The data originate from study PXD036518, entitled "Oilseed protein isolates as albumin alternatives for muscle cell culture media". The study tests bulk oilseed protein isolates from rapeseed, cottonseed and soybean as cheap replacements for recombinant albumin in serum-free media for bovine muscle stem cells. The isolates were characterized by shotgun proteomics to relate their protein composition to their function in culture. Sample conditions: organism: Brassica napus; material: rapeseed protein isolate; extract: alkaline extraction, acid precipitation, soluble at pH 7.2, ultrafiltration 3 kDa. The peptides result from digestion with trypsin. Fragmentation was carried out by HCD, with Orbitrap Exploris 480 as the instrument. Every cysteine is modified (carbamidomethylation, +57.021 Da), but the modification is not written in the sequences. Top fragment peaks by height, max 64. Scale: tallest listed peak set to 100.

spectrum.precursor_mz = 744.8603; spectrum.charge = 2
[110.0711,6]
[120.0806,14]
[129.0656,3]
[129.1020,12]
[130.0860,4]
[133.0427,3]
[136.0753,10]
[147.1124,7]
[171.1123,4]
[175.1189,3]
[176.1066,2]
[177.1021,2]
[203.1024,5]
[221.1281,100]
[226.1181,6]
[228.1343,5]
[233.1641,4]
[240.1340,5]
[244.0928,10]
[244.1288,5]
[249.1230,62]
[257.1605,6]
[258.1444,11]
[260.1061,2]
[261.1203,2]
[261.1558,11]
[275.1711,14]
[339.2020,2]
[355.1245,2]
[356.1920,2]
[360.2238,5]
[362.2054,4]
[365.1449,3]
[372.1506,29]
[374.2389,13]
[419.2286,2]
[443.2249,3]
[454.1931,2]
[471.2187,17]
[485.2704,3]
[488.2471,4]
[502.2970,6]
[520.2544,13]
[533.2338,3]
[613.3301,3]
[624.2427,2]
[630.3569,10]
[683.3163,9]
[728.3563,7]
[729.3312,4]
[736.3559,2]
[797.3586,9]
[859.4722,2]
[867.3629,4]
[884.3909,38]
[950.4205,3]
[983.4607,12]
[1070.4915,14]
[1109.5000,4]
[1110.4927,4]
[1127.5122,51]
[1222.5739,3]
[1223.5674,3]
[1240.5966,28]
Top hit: TFLGSVSNYCVNK (confident, 99%)
Modified residues: only the fixed ones
Precursor error: -1.2 ppm
Cleavages seen: 11 of 12
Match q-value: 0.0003
Order taken from the database: T1-F2
Fragment matches: 147.1124 (y1), 261.1558 (y2), 360.2238 (y3), 520.2544 (y4), 683.3163 (y5), 797.3586 (y6), 884.3909 (y7), 983.4607 (y8), 1070.4915 (y9), 1127.5122 (y10), 1240.5966 (y11), 249.1230 (b2), 362.2054 (b3), 419.2286 (b4), 129.1020 (y1-H2O), 130.0860 (y1-NH3), 244.1288 (y2-NH3), 867.3629 (y7-NH3), 1109.5000 (y10-H2O), 1110.4927 (y10-NH3), 1223.5674 (y11-NH3), 488.2471 (b5-H2O), 221.1281 (a2), 171.1123 (LG internal), 240.1340 (LGS-H2O internal), 258.1444 (LGS internal), 260.1061 (CV internal), 365.1449 (SNY internal), 120.0806 (imm. F), 133.0427 (imm. C(cam)), 136.0753 (imm. Y)